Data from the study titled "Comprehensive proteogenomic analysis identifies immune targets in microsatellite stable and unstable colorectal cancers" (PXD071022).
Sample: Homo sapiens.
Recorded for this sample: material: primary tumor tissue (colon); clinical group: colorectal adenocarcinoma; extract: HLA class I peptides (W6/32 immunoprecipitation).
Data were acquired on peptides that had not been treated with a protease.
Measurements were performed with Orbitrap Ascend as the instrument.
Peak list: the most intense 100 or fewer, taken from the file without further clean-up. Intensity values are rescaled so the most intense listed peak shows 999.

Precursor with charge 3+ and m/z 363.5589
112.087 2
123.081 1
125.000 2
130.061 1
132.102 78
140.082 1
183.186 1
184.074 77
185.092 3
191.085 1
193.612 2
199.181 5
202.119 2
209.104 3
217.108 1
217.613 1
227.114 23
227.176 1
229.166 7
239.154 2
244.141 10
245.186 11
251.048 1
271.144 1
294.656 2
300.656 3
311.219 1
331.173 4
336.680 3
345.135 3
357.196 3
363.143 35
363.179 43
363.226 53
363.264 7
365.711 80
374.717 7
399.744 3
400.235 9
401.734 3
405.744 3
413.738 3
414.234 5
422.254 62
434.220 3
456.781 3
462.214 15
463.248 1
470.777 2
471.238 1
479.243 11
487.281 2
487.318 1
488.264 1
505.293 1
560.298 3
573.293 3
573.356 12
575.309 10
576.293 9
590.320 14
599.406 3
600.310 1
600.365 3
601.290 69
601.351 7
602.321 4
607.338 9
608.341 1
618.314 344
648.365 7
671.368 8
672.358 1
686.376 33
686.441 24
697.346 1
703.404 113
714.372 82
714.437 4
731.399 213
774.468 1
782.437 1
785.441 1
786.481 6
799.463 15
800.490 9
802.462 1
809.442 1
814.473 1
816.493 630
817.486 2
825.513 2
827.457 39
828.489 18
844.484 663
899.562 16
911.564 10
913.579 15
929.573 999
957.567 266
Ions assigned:
- y1 +L, 132.102
- y2 +L, 245.186
- b2 +SR, 244.141
- b3 +S, 331.173
- b4 +M, 462.214
- b5 +R, 618.314
- b6 +L, 731.399
- b7 +L, 844.484
- b8 +L, 957.567
- y2-H2O, 227.176
- b2-NH3, 227.114
- b5-H2O, 600.310
- b5-NH3, 601.290
- b5-H2O 2+, 300.656
- b6-NH3, 714.372
- b6-H2O 2+, 357.196
- b7-NH3, 827.457
- b7-H2O 2+, 413.738
- b7-NH3 2+, 414.234
- b8-NH3 2+, 470.777
- a4, 434.220
- a5, 590.320
- a6, 703.404
- a7, 816.493
- a8, 929.573
- SMRL internal, 488.264
- immonium R-NH3, 112.087
Possible identities:
- SRSMRLLLL [firm]
Mods: none
Calculated mass: 1087.6536 Da
Intensity explained: 84%
Bond coverage: 7 of 8
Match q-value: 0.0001
From protein: Regenerating islet-derived protein 4 (REG4, Q9BYZ8)
Location: 3-11